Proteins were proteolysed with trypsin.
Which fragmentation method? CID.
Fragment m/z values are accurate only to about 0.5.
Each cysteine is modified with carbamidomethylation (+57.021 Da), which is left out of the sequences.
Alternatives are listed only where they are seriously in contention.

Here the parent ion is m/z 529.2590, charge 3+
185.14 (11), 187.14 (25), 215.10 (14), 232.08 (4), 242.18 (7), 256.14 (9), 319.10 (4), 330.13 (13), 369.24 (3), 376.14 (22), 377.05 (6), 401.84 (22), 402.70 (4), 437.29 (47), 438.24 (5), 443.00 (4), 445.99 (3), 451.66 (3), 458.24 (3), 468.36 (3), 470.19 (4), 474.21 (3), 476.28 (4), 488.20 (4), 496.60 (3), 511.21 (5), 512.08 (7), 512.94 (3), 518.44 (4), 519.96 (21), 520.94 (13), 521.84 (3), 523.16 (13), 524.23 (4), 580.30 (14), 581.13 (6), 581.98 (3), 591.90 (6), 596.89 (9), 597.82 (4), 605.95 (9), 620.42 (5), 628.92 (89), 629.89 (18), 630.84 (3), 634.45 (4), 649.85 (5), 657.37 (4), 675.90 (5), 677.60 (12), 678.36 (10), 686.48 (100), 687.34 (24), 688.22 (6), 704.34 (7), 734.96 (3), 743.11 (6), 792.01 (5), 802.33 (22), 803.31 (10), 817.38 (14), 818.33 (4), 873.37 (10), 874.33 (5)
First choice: TLDPHIEEQFGSGR, 99%
Theoretical neutral mass: 1584.7532 Da | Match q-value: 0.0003 | Precursor neutral mass: 1584.755 Da
Peak assignments:
185.14 11 n/a
187.14 25 a2
215.10 14 b2
232.08 4 y2
242.18 7 n/a
256.14 9 n/a
319.10 4 y3
330.13 13 b3
369.24 3 n/a
376.14 22 y4
377.05 6 y4 isotope
401.84 22 n/a
402.70 4 n/a
437.29 47 n/a
438.24 5 n/a
443.00 4 n/a
445.99 3 n/a
451.66 3 n/a
458.24 3 n/a
468.36 3 b8 2+
470.19 4 n/a
474.21 3 n/a
476.28 4 n/a
488.20 4 n/a
496.60 3 n/a
511.21 5 n/a
512.08 7 n/a
512.94 3 n/a
518.44 4 n/a
519.96 21 n/a
520.94 13 n/a
521.84 3 n/a
523.16 13 y5
524.23 4 y5 isotope
580.30 14 y10 2+
581.13 6 n/a
581.98 3 n/a
591.90 6 n/a
596.89 9 b10-H2O 2+
597.82 4 n/a
605.95 9 b10 2+
620.42 5 n/a
628.92 89 y11 2+
629.89 18 n/a
630.84 3 n/a
634.45 4 n/a
649.85 5 n/a
657.37 4 n/a
675.90 5 n/a
677.60 12 n/a
678.36 10 n/a
686.48 100 y12 2+
687.34 24 n/a
688.22 6 n/a
704.34 7 n/a
734.96 3 n/a
743.11 6 n/a
792.01 5 n/a
802.33 22 n/a
803.31 10 n/a
817.38 14 n/a
818.33 4 n/a
873.37 10 n/a
874.33 5 n/a